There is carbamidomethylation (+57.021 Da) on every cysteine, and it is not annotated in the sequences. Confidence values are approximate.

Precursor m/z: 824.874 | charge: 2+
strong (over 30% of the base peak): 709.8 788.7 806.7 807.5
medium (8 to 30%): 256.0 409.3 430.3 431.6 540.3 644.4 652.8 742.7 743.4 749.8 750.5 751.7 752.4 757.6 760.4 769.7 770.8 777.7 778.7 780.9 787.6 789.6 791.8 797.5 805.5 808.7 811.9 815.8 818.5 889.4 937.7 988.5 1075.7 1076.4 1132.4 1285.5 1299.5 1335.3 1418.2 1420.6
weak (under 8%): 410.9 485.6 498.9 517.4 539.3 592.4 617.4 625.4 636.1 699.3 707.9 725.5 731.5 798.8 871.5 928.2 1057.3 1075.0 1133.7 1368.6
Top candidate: TENTGASVQEDSPTGR (confidence 90%)
Mods: none | Elemental formula: C64H105N21O30 | Theoretical neutral mass: 1647.7336 Da | Explained intensity: 22% | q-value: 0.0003 | Source protein: Uncharacterized protein (KP509_34G055000, A0A8T2QK62) | Measured neutral mass: 1647.733 Da | Order not fixed by the main ion series: T1-E2, T4-A6, Q9-D11, P13-R16
Peak identities: 709.8 = y14^2 | 889.4 = y8 | 430.3 = y4 | 1075.7 = y10 | 743.4 = b8-NH3 or y7-H2O | 815.8 = precursor-H2O^2 | 988.5 = y9 | 652.8 = y13^2 | 760.4 = b8 | 1132.4 = b11 | 1299.5 = b13-NH3 | 517.4 = y5

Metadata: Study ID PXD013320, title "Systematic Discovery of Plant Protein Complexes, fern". Biological source: Ceratopteris richardii. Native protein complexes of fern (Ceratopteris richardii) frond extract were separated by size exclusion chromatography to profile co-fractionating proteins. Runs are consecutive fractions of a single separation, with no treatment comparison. Recorded for this sample: run type: fraction series; material: frond extract; extract: native extract, size exclusion chromatography. The peptides come from proteins digested with trypsin. Spectra from Orbitrap Fusion. Low-resolution MS/MS; allow 0.5 m/z on fragment masses.